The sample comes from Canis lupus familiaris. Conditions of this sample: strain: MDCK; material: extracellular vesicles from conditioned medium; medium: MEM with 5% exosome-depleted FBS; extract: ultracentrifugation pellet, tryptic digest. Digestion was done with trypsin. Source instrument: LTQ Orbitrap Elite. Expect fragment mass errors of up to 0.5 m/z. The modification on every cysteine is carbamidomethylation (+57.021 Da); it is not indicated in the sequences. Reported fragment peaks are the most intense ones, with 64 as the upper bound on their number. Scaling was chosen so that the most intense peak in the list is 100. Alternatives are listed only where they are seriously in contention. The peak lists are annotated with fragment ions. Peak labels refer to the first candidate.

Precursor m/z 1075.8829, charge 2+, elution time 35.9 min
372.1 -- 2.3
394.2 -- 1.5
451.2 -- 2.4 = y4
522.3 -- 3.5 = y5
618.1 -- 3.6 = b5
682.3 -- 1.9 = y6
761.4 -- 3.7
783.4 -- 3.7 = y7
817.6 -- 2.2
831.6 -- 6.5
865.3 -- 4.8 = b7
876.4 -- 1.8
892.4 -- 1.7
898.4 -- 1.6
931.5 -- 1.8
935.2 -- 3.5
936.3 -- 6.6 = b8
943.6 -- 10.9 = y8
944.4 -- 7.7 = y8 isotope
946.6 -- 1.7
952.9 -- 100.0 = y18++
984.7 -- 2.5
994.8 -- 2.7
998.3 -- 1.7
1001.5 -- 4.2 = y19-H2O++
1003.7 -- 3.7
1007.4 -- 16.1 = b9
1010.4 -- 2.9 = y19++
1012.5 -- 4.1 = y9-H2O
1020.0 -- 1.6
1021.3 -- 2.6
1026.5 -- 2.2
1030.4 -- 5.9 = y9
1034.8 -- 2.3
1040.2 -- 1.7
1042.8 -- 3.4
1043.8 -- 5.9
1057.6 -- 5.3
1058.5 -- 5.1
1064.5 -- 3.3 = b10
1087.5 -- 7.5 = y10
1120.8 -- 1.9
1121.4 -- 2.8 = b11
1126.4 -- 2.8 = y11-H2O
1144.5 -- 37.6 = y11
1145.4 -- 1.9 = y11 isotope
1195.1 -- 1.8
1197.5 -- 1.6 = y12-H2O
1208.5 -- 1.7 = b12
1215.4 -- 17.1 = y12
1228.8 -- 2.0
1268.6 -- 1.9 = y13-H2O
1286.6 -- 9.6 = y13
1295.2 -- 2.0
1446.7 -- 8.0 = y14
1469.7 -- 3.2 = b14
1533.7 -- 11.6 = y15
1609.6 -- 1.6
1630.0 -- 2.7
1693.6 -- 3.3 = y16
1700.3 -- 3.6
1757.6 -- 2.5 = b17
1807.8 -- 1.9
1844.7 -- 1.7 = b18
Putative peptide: MDPNCSCAAGGSCTCAGSCK - confident
Molecular formula: C77H127N27O33S6
Organism: Canis lupus
Residues the ladder does not order: P3-N4, C19-K20